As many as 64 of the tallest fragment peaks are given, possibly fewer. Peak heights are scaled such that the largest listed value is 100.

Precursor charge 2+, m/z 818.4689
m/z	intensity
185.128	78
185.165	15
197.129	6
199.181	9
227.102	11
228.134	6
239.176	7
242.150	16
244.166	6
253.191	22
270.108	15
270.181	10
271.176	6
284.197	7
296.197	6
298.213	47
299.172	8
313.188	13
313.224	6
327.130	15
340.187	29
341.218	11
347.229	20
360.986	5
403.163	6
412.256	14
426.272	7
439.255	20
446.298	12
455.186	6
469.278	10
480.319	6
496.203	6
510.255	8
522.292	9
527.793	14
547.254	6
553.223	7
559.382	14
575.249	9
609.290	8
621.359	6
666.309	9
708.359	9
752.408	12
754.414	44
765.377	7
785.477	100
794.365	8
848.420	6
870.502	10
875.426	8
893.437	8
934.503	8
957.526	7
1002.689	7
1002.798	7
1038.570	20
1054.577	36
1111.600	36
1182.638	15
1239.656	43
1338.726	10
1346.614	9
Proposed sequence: IAIVGAGPGDPELVTVK 99%
Modified residues: none
Elemental formula: C74H126N18O23
Precursor error: -0.7 ppm
Share of listed intensity explained: 59%
Source protein: Precorrin-4 C11-methyltransferase/cobalamin biosynthesis protein (cbiGF, Q8KFE2)
Observed mass: 1634.923 Da
Stretches of unproven order: I1-A2, G9-D10, P11-E12, T15-K17
Annotated peaks: b2 185.128 | internal PE 227.102 | internal VGA 228.134 | internal PGD 270.108 | internal IVG 270.181 | internal AIV 284.197 | b3 298.213 | internal GPGD 327.130 | internal PEL 340.187 | internal AIVG 341.218 | y3 347.229 | internal PELV 439.255 | y4 446.298 | internal PGDPE 496.203 | y10 2+ 527.793 | y5 559.382 | internal PGDPEL 609.290 | y7 785.477 | y9 957.526 | y10 1054.577 | y11 1111.600 | y12 1182.638 | y13 1239.656 | y14 1338.726

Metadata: The sample was sourced from Chlorobaculum tepidum TLS. The digest was prepared with trypsin. The method of fragmentation was HCD.